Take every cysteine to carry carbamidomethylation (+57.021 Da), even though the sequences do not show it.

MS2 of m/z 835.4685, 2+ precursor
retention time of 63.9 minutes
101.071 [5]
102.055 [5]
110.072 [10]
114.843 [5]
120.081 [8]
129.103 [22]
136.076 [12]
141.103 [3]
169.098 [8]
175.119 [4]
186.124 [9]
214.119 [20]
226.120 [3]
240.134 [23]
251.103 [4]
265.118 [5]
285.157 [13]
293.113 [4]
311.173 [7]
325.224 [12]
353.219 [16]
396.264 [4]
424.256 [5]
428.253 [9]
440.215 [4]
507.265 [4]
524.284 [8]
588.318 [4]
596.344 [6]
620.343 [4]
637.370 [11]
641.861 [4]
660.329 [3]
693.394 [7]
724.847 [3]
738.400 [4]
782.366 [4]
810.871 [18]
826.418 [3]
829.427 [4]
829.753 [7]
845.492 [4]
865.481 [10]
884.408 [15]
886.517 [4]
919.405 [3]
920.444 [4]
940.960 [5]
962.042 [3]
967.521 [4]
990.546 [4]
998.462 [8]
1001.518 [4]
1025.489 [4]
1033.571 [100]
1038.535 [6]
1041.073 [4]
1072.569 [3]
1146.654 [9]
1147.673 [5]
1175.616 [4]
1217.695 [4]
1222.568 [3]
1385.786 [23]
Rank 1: NVAPAAIPAPATPAPPSK (confidence 0.90)
PTMs: none; Formula: C76H124N20O22; Share of listed intensity explained: 57%; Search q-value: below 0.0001; Neutral mass: 1668.922 Da
Peak assignments: 129.103 (y(1)-H2O), 141.103 (internal AP-CO), 169.098 (internal AP), 186.124 (a(2)), 214.119 (b(2)), 240.134 (internal APA), 285.157 (b(3)), 311.173 (internal APAA), 353.219 (internal PAAI), 428.253 (y(4)), 524.284 (b(6)), 596.344 (y(6)), 620.343 (b(7)-NH3), 637.370 (b(7)), 693.394 (y(15)++), 865.481 (y(9)), 1033.571 (y(11)), 1146.654 (y(12)), 1217.695 (y(13)), 1385.786 (y(15))

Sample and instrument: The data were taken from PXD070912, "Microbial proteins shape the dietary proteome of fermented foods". Sample conditions: material: tempeh; extract: SDS lysate, S-Trap tryptic peptides. Digestion was done with trypsin. MS/MS on Orbitrap Exploris 480, fragmentation by HCD.